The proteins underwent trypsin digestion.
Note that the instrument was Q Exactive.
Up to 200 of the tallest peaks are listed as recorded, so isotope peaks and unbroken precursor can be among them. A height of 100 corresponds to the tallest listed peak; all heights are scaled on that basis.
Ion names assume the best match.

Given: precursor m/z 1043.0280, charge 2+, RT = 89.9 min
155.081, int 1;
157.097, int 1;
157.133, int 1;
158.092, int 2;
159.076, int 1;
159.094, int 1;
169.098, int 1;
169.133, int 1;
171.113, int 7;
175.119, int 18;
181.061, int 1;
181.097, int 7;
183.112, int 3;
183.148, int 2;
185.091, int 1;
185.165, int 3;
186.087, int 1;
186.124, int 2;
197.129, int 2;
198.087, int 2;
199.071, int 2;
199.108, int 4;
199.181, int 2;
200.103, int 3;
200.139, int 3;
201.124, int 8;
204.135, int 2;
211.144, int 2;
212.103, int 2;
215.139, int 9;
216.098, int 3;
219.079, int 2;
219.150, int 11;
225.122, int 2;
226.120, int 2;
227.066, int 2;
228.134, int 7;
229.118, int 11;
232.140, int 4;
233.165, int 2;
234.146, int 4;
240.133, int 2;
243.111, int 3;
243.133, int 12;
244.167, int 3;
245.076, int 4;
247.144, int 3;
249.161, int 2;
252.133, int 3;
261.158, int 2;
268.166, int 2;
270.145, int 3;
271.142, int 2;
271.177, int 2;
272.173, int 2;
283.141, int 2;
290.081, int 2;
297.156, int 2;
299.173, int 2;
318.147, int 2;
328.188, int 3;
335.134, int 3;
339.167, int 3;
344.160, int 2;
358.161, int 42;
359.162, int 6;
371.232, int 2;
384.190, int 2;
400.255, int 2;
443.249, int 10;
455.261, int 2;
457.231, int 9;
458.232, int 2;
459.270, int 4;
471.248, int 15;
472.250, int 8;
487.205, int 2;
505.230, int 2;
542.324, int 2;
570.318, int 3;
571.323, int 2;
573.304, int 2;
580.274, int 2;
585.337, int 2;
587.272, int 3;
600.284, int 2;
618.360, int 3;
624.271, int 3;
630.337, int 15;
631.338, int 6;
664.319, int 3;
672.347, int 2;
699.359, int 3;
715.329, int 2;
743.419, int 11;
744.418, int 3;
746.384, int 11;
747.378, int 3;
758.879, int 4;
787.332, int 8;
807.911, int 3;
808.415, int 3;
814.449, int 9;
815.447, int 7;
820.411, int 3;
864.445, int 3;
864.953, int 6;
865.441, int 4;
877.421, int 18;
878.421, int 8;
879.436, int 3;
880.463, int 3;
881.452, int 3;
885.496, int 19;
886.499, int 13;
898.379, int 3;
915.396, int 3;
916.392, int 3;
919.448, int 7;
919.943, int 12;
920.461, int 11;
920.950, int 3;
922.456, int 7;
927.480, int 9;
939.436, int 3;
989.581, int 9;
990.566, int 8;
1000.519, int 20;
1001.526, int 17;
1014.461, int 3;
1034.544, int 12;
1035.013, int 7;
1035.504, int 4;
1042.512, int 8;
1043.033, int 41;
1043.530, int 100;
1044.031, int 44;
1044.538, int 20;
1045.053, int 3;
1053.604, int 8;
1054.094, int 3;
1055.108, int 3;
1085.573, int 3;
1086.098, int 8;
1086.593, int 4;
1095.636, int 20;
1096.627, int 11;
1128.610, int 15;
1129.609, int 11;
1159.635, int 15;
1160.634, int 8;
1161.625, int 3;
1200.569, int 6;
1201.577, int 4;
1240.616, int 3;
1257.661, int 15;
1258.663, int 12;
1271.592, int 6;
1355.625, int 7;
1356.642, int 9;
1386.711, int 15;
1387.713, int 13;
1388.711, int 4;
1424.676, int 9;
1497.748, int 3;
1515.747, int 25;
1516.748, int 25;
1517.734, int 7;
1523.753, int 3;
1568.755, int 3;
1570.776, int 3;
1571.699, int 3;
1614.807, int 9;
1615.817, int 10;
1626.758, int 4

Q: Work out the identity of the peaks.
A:
y1 +R 175.12
y2 +G 232.14
y5 +GGL 459.27
y6 +N 573.30
y7 +G 630.34
y8 +L 743.42
y9 +A 814.45
y10 +A 885.50
y10^2 443.25
y11 +D 1000.52
y12 +K 1128.61
y13 +E 1257.66
y14 +Q[Deamidated] 1386.71
y15 +E 1515.75
y16 +V 1614.81
y16^2 807.91
y17^2 +L 864.45
b2 +LE 243.13
b3 +D 358.16
b4 +L 471.25
b5 +V 570.32
b6 +E 699.36
b10 1200.57
b11 +A 1271.59
b15 1626.76
b18^2 +GGL 927.48
y1-NH3 158.09
y13-NH3 1240.62
y15-H2O 1497.75
b2-H2O 225.12
b8-H2O 939.44
a2 215.14
precursor^2 1043.03
internal LG 171.11
internal DL-CO 201.12
internal ED-H2O 227.07
internal GGL 228.13
internal DL 229.12
internal ED 245.08
internal DLV 328.19
internal EDLV 457.23
internal VEQ[Deamidated]E 487.21
b3 M+1 359.16
internal EDLV M+1 458.23
b4 M+1 472.25
y7 M+1 631.34
y8 M+1 744.42
y16^2 M+1 808.42
y9 M+1 815.45
y10 M+1 886.50
y11 M+1 1001.53
precursor^2 M+1 1043.53
precursor^2 M+2 1044.03
precursor^2 M+3 1044.54
y12 M+1 1129.61
b10 M+1 1201.58
y13 M+1 1258.66
y14 M+1 1387.71
y14 M+2 1388.71
y15 M+1 1516.75
y16 M+1 1615.82

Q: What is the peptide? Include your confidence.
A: LEDLVEQ[Deamidated]EKDAALGNGGLGR (secure)

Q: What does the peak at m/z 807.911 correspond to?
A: The signal at m/z 807.911 corresponds to y16^2, namely the last 16 residues (VEQEKDAALGNGGLGR), charge 2+.

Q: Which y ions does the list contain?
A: y1, y2, y5, y6, y7, y8, y9, y10, y11, y12, y13, y14, y15, y16 and y17.

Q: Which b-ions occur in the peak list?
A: b2, b3, b4, b5, b6, b10, b11, b15 and b18.

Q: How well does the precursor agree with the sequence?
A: theoretical_mz=1043.0266; error=+1.4 ppm.